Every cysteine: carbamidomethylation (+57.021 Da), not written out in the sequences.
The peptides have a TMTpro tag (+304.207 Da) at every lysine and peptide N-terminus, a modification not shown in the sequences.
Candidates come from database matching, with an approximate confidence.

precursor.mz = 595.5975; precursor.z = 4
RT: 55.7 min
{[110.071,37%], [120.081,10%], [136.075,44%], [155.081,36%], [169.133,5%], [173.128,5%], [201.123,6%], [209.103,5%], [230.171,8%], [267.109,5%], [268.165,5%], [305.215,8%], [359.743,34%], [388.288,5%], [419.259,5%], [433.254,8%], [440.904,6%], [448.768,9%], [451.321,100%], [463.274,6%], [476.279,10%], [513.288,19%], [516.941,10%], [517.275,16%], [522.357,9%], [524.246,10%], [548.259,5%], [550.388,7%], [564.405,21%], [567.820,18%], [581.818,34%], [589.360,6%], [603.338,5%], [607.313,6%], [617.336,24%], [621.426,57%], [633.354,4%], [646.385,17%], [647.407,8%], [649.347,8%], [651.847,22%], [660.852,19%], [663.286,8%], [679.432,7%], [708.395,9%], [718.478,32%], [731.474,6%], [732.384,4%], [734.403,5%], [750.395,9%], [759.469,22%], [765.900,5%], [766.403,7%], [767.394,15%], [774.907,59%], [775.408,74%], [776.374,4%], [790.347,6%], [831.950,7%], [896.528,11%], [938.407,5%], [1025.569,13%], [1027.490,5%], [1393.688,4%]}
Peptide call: NGIGIHEHASIDLPGIK
Posterior probability: 99%
Modifications: only the fixed ones
Mass error: +1.8 ppm
From protein: DNA damage-binding protein 1 (DDB1, Q16531)
Position in protein: 392-408
Neutral mass: 2378.361 Da
Order taken from the database: I11-D12
Ions assigned: {"451.321": "y1", "775.408": "b12 2+ isotope", "774.907": "b12 2+", "621.426": "y3", "110.071": "imm. H", "155.081": "internal PG", "359.743": "y4 2+", "581.818": "b8 2+", "718.478": "y4", "617.336": "b9 2+", "759.469": "b5", "651.847": "b10-H2O 2+", "564.405": "y2", "513.288": "b7 2+", "660.852": "b10 2+", "646.385": "b4", "517.275": "b12 3+ isotope", "1025.569": "b7", "896.528": "b6", "516.941": "b12 3+", "476.279": "b2", "708.395": "b11-H2O 2+", "448.768": "b6 2+", "305.215": "intact tag", "766.403": "b12-H2O 2+ isotope", "589.360": "b3", "731.474": "a5", "201.123": "internal SI", "440.904": "b10 3+", "209.103": "internal HA", "765.900": "b12-H2O 2+", "419.259": "b1", "268.165": "internal LPG", "267.109": "internal HE", "173.128": "internal SI-CO"}

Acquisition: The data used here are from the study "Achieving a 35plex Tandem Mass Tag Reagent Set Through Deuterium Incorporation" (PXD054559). The sample derives from Homo sapiens. Sample conditions: material: cells. The peptides come from proteins digested with trypsin. The spectra were recorded with HCD fragmentation.